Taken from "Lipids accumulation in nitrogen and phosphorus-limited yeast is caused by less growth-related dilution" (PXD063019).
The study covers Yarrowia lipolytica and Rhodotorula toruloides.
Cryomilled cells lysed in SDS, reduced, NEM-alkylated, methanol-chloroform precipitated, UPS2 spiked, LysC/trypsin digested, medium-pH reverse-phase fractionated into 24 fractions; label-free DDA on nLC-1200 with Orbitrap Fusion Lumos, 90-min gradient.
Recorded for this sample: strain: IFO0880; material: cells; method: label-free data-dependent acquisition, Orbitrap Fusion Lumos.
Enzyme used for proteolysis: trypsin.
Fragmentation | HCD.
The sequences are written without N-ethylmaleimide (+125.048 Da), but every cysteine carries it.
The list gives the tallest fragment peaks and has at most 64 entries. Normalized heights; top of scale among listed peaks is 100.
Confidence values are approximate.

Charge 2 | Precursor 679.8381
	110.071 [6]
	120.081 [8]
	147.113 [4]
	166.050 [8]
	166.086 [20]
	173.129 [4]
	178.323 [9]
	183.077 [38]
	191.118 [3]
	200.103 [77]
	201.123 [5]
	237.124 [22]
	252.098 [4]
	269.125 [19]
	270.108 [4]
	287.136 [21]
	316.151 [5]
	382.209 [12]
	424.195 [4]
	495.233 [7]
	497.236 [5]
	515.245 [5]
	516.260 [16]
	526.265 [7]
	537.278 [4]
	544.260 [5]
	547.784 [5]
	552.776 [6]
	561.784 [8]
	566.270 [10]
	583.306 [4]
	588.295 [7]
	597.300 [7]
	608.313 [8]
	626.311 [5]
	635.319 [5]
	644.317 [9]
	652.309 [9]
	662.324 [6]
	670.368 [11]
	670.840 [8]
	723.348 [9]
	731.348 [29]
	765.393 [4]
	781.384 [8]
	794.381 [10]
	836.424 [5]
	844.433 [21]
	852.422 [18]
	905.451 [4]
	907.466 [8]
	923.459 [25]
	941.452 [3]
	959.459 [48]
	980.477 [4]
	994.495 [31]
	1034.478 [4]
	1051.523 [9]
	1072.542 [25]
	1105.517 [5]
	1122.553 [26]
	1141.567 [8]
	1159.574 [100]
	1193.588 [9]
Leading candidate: AQSLDLSQHAAAF (prob. 99%)
Modifications: none
Calculated monoisotopic mass: 1357.6626 Da
Error: -0.7 ppm
Explained intensity: 73%
Precursor neutral mass: 1357.662 Da
Cleavage: one end was not made by the enzyme
Order not fixed by the main ion series: A1-Q2
Fragment annotation:
y11: 1159.57
b2: 200.10
y9: 959.46
b2-NH3: 183.08
y7: 731.35
b11: 1122.55
y10: 1072.54
y2: 237.12
b3: 287.14
y8: 844.43
y1: 166.09
b3-H2O: 269.13
y5: 516.26
b4-H2O: 382.21
b12: 1193.59
y6: 644.32
b10: 1051.52
b11 2+: 561.78
immonium F: 120.08
y11-H2O: 1141.57
p-H2O 2+: 670.84
b10 2+: 526.27
b12-H2O 2+: 588.30
b12 2+: 597.30
b11-H2O 2+: 552.78
immonium H: 110.07
b5-H2O: 497.24
internal SL: 201.12
internal SLD: 316.15
b11-NH3: 1105.52
b5: 515.25
y12-H2O 2+: 635.32
b9: 980.48
b3-NH3: 270.11
internal SQHA: 424.20
internal SL-CO: 173.13
y9-H2O: 941.45